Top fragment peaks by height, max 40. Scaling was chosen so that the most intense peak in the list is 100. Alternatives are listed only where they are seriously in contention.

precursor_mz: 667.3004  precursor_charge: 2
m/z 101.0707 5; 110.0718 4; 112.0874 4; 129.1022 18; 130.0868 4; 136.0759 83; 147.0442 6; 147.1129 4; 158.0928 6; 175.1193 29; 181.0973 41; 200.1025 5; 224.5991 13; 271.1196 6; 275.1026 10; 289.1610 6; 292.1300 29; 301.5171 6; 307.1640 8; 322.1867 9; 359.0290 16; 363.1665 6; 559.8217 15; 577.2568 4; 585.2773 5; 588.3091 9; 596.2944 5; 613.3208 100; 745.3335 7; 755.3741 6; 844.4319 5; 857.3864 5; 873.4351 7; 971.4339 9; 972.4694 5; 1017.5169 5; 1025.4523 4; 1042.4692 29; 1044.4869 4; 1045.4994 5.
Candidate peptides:
- YQANEDPH[Carbamidomethyl]FR	75%
Explained peaks: 101.0707: imm(Q), 110.0718: imm(H), 112.0874: imm(R-NH3), 136.0759: imm(Y), 158.0928: y1-NH3+, 175.1193: y1+, 200.1025: internal QA, 275.1026: b2-NH3+, 292.1300: b2+, 322.1867: y2+, 363.1665: b3+, 577.2568: y9-NH3++, 596.2944: y4-NH3+, 613.3208: y4+, 857.3864: y6+, 971.4339: y7+, 1025.4523: y8-NH3+, 1042.4692: y8+

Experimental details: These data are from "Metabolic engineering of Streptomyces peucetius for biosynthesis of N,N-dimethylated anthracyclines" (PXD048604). Species of origin: Streptomyces peucetius subsp. caesius. Cleaved with trypsin. MS/MS on Q Exactive HF, fragmentation by HCD.